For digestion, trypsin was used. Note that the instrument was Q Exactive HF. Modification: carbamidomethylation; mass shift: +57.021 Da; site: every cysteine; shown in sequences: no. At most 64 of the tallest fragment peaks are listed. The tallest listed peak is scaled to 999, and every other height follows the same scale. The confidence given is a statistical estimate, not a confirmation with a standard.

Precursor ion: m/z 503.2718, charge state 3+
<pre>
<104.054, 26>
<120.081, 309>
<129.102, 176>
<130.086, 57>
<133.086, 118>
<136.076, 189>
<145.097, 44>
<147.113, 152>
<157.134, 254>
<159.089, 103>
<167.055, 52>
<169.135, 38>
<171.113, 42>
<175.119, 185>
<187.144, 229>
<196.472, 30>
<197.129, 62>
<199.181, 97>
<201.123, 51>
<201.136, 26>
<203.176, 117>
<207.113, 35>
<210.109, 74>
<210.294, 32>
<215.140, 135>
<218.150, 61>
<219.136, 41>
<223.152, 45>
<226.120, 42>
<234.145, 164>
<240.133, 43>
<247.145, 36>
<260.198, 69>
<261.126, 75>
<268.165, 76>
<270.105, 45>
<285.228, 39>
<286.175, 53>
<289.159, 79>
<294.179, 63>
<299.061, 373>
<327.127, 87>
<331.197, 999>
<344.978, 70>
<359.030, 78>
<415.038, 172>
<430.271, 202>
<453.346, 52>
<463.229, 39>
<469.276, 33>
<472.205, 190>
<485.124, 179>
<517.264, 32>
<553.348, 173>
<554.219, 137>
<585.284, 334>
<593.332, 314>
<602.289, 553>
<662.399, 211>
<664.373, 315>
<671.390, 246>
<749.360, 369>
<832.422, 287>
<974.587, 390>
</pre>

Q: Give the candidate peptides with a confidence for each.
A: ALTLADGTTAYVPSK
Estimated confidence: 99%
Other possibilities: nothing close

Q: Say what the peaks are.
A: y1 147.113, y2 234.145, y3 331.197, y4 430.271, y5 593.332, y6 664.373, b3 286.175, y1-H2O 129.102, y1-NH3 130.086, b3-H2O 268.165, a2 157.134, Imm-Y 136.076